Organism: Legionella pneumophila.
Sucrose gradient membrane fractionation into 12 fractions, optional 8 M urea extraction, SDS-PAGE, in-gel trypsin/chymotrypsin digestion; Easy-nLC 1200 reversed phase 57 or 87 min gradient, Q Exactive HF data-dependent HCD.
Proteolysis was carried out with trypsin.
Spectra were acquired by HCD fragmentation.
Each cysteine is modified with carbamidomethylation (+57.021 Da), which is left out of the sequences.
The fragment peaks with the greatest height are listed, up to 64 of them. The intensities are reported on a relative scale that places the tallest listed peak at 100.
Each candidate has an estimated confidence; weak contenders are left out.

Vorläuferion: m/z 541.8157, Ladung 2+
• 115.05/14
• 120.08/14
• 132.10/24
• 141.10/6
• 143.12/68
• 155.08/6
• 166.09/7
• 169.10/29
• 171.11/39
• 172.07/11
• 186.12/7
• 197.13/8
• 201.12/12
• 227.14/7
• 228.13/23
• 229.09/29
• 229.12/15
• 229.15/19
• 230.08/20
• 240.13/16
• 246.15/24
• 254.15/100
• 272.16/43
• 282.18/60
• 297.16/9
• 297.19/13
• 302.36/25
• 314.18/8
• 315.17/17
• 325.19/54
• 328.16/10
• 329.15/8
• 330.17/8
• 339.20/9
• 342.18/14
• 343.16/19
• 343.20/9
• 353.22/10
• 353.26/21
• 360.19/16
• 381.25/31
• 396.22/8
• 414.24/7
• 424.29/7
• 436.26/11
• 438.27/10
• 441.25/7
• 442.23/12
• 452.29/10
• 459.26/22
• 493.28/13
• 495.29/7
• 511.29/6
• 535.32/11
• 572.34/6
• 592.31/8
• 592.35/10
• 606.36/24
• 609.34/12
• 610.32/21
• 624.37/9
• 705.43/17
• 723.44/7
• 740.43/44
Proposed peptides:
- GLTAPALVGGNL (very strong)
Modified residues: none
Molecular formula: C48H83N13O15
Calculated mass: 1081.6132 Da
Intensity explained: 72%
Cleavages seen: 8 of 11
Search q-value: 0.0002
Source protein: Outer membrane protein assembly factor BamB (bamB, Q5X521)
Species: Legionella pneumophila
Observed mass: 1081.617 Da
Cleavage: one end was not made by the enzyme
Stretches of unproven order: G1-L2, P5-A6
Labelled peaks: 132.10 = y1+; 246.15 = y2+; 360.19 = y4+; 459.26 = y5+; 572.34 = y6+; 740.43 = y8+; 171.11 = b2+; 272.16 = b3+; 343.20 = b4+; 511.29 = b6+; 624.37 = b7+; 723.44 = b8+; 228.13 = y2-H2O+; 229.12 = y2-NH3+; 342.18 = y4-H2O+; 343.16 = y4-NH3+; 442.23 = y5-NH3+; 254.15 = b3-H2O+; 325.19 = b4-H2O+; 493.28 = b6-H2O+; 606.36 = b7-H2O+; 705.43 = b8-H2O+; 143.12 = a2+; 115.05 = int. GG; 141.10 = int. AP-CO; 169.10 = int. AP; 172.07 = int. GN; 229.09 = int. GGN; 240.13 = int. APA; 282.18 = int. PAL; 328.16 = int. VGGN; 353.22 = int. APAL; 381.25 = int. PALV; 438.27 = int. PALVG; 495.29 = int. PALVGG